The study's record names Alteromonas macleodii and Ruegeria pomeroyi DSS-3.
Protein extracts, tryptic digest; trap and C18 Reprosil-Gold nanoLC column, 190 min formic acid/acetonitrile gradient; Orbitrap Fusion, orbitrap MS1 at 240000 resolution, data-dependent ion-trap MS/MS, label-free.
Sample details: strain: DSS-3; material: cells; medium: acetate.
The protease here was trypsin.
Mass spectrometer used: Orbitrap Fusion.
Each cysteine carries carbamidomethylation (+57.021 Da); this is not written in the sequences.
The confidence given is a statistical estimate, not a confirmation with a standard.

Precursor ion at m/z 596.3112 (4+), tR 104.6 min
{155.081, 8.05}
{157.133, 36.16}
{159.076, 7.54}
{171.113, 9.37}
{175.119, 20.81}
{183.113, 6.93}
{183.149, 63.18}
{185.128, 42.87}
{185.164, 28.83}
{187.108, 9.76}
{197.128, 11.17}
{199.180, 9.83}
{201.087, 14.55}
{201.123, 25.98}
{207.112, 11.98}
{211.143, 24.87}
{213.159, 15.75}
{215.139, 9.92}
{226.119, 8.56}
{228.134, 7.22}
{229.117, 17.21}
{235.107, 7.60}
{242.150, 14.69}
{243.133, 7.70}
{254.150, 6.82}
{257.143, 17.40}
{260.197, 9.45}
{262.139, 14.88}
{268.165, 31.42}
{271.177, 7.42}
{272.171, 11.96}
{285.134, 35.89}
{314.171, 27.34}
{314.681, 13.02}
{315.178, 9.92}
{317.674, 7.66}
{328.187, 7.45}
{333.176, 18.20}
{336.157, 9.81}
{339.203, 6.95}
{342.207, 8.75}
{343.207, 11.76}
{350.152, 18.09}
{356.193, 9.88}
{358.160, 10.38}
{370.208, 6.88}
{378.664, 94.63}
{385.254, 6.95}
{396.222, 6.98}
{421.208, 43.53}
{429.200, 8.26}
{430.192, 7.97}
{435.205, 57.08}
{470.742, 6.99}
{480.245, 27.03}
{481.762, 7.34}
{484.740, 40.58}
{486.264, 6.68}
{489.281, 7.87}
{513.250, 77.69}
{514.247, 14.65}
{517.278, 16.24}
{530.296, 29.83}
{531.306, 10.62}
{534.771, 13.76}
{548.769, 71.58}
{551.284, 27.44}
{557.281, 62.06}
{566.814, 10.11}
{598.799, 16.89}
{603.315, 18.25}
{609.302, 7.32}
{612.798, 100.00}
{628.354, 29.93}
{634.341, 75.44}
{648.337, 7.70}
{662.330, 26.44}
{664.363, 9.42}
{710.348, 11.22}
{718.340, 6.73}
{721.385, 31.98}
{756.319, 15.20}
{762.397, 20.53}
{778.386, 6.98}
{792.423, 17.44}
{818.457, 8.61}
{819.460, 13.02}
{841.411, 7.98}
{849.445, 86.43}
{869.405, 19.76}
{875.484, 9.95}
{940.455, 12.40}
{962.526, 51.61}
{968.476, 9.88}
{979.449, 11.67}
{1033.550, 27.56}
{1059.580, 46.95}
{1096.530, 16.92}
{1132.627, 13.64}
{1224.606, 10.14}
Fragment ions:
612.798,b12++
378.664,b7++
849.445,y9
513.250,b10++
548.769,b11++
183.149,internal-PL-CO
435.205,b8++
962.526,y10
1059.580,y11
185.128,internal-LA
484.740,b9++
157.133,internal-LA-CO
285.134,b2
721.385,y7
268.165,internal-PLG
530.296,y11++
185.164,internal-IV-CO
551.284,y5
480.245,y4
662.330,b13++
211.143,internal-PL
869.405,b8
333.176,y3
350.152,b6++
792.423,y8
257.143,a2
1096.530,b11
213.159,internal-IV
756.319,b7
262.139,y2
242.150,internal-LGA
197.128,internal-VP
356.193,internal-VGAQ
968.476,b9
664.363,y6
171.113,internal-GI
841.411,a8
228.134,internal-QV
396.222,internal-AQVP
339.203,internal-PLGA
Best candidate: HFYGGHGIVGAQVPLGAGLAFADK [99%]
Theoretical neutral mass: 2381.2280 Da
Share of listed intensity explained: 60%
Bond coverage: 18 of 23
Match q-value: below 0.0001
Organism: Ruegeria pomeroyi
Observed mass: 2381.216 Da
Stretches of unproven order: H1-F2, Y3-H6, D23-K24